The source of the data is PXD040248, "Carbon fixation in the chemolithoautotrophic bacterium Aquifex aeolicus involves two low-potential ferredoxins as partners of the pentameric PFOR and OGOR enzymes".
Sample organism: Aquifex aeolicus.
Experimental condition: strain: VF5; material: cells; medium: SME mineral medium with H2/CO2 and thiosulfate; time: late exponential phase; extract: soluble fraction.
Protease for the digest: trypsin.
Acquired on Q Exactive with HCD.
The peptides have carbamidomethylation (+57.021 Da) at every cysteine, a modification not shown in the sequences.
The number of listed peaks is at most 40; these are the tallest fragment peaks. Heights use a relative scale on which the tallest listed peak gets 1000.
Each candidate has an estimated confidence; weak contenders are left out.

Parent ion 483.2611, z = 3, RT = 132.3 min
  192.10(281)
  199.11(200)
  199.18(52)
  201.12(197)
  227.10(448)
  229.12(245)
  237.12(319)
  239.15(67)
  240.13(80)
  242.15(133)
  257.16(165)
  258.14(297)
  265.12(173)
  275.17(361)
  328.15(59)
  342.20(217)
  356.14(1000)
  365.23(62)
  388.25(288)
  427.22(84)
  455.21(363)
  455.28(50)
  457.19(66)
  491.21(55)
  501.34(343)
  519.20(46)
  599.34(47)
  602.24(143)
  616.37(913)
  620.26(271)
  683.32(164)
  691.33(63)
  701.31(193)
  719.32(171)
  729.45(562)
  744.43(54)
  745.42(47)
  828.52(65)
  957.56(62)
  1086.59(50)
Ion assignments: TP internal at 199.11 | EV-CO internal at 201.12 | PE internal at 227.10 | EV internal at 229.12 | a(2) at 237.12 | IQ internal at 242.15 | y(2)-H2O at 257.16 | y(2)-NH3 at 258.14 | b(2) at 265.12 | y(2) at 275.17 | TPE internal at 328.15 | EVL internal at 342.20 | PEE internal at 356.14 | y(6)++ at 365.23 | y(3) at 388.25 | PEEV internal at 455.21 | TPEE internal at 457.19 | b(4) at 491.21 | y(4) at 501.34 | y(5)-NH3 at 599.34 | b(5)-H2O at 602.24 | y(5) at 616.37 | b(5) at 620.26 | PEEVLD internal at 683.32 | a(6) at 691.33 | b(6)-H2O at 701.31 | b(6) at 719.32 | y(6) at 729.45 | y(7) at 828.52 | y(8) at 957.56
Proposed peptide: YTPEEVLDLIQK (prob. 99%)
Molecular formula: C66H106N14O22; Calculated monoisotopic mass: 1446.7606 Da; Matched intensity: 90%; Bond coverage: 8 of 11; Protein: Glutamine synthetase (glnA, O66514); Taxon: Aquifex aeolicus; Precursor neutral mass: 1446.761 Da